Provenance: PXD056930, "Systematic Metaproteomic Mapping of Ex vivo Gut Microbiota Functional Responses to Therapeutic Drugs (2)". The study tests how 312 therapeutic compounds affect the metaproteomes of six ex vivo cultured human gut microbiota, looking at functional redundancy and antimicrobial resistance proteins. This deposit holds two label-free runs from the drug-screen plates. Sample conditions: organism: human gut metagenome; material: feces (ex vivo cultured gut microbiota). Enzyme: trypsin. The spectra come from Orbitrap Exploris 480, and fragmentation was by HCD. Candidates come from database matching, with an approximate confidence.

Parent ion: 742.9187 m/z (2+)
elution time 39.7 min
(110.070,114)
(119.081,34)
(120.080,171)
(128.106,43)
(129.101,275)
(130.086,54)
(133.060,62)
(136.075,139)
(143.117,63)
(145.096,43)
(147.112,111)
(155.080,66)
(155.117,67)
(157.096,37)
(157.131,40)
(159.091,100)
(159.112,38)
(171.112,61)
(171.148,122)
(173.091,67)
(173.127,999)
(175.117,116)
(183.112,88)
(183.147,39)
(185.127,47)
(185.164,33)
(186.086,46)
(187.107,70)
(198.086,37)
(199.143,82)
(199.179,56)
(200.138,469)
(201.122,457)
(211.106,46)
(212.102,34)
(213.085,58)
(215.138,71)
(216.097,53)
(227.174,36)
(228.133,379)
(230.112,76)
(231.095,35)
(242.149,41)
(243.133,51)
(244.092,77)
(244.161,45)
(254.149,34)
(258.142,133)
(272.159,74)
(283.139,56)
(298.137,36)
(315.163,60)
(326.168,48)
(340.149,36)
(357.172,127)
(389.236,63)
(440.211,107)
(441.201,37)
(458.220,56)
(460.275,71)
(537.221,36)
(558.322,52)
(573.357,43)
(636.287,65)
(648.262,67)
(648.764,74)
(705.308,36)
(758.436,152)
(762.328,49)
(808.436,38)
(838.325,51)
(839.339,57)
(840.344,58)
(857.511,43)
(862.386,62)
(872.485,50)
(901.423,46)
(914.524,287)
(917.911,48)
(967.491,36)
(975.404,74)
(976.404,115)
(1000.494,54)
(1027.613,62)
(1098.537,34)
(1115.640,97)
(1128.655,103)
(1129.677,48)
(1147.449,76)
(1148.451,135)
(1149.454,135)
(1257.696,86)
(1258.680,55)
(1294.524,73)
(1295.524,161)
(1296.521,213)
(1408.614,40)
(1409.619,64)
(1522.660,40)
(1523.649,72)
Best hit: NLETIGVGQLALEK (high)
Residues whose order the peaks leave open: N1-L2, G8-Q9, L12-E13
Annotation:
y1-H2O 129.101
y1-NH3 130.086
y1 147.112
a2 200.138
b2-NH3 211.106
b2 228.133
y2-H2O 258.142
b3-NH3 340.149
b3 357.172
y3 389.236
b4-H2O 440.211
b4 458.220
y4 460.275
y5 573.357
y7 758.436
y8 857.511
y9 914.524
y10 1027.613
y11 1128.655
y12 1257.696
Probable co-eluting peptide: TVATQSLNIFGDHSDVMAC(cam)R, 3+, precursor 741.35. Ions: y1 175.117, b2 201.122, b3 272.159, y4 537.221, y5 636.287, y8 975.404, y10 1147.449, y11 1294.524